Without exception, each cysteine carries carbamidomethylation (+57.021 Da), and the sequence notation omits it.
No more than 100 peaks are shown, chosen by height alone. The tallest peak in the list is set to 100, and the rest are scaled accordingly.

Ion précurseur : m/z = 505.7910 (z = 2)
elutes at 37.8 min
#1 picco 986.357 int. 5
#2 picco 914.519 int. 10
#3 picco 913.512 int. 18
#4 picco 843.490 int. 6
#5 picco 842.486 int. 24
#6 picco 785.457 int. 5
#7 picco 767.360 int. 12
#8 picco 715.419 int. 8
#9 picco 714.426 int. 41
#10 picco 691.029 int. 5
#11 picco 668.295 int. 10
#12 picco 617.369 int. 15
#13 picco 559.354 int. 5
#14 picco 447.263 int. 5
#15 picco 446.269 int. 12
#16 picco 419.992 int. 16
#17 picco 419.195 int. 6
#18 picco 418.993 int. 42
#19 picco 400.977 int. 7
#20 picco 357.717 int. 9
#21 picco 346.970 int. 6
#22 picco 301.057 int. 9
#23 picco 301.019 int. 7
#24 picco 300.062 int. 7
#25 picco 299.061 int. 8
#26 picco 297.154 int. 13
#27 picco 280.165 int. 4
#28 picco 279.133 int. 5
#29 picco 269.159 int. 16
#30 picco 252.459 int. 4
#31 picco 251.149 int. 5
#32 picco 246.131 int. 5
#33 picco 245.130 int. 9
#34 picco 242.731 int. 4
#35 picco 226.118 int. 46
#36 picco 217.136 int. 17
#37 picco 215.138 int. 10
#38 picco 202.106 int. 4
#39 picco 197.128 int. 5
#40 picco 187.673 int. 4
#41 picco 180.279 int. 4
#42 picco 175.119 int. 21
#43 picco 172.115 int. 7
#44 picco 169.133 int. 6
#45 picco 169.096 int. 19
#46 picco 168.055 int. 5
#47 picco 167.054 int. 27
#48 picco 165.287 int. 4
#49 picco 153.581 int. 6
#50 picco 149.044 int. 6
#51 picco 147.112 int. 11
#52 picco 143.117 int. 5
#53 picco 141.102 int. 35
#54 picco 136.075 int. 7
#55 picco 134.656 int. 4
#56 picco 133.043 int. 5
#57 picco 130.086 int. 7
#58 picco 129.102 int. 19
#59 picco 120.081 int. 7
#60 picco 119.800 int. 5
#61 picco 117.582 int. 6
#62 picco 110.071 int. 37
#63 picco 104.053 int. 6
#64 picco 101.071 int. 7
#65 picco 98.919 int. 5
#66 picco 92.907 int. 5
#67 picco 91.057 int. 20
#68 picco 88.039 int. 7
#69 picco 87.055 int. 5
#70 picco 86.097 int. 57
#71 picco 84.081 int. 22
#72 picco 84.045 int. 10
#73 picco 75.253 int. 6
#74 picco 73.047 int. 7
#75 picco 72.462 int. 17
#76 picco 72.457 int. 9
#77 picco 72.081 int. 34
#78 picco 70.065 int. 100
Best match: PAGAPPVFVR 0.99
Modifications: none | Formula: C48H75N13O11 | Monoisotopic mass: 1009.5709 Da | Mass error: -3.4 ppm | Cleavages seen: 6 of 9 | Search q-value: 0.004 | Measured neutral mass: 1009.567 Da | Residues whose order the peaks leave open: P6-V9
Fragment annotation:
mz,ion
175.119,y1
617.369,y5
714.426,y6
357.717,y6++
785.457,y7
842.486,y8
913.512,y9
169.096,b2
226.118,b3
297.154,b4
141.102,a2
269.159,a4
70.065,imm. P
72.081,imm. V
120.081,imm. F
843.490,y8 iso1
914.519,y9 iso1

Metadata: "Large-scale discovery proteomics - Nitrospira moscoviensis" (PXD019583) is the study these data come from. The biological material was derived from Nitrospira moscoviensis. Digestion enzyme: trypsin. Instrument used: Q Exactive.